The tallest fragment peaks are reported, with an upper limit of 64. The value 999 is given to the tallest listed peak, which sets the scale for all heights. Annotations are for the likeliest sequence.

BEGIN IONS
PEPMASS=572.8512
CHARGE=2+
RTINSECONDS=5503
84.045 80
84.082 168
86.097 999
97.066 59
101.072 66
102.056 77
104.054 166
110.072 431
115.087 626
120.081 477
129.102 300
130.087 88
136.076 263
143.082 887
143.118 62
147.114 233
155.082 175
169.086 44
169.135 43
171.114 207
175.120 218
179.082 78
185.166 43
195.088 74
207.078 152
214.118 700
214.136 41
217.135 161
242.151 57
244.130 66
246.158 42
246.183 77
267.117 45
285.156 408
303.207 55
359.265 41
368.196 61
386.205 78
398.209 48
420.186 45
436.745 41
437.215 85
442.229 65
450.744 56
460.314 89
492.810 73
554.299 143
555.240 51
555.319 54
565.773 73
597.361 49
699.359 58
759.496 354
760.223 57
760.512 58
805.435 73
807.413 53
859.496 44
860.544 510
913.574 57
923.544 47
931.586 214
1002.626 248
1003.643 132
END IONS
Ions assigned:
imm. K-17	84.082
imm. L/I	86.097
a1	115.087
y1-18	129.102
y1-17	130.087
b1	143.082
y1	147.114
b2	214.118
internal AAT	244.130
y2	246.183
b3	285.156
y3	359.265
b4-18	368.196
b4	386.205
y4	460.314
y10-18^2+	492.810
b6-18	554.299
y7	759.496
y8	860.544
y9-18	913.574
y9	931.586
y10	1002.626
Sequences that fit:
- [+43.0058]-VAATSVITIVK (near certain, 99%)
PTMs: carbamylation on the N-terminus
Formula: C51H93N13O16
Monoisotopic mass: 1143.6863 Da
Intensity explained: 60%
Source protein: Transcription factor MafG (MAFG, O15525)
Order not fixed by the main ion series: S5-I7

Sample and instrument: In terms of species, the sample is from Homo sapiens. Recorded for this sample: strain: U2OS; treatment: hydroxyurea; time: 2 h; extract: His10-SUMO-2 conjugate purification (denaturing). Proteolysis: trypsin. Ions fragmented via HCD.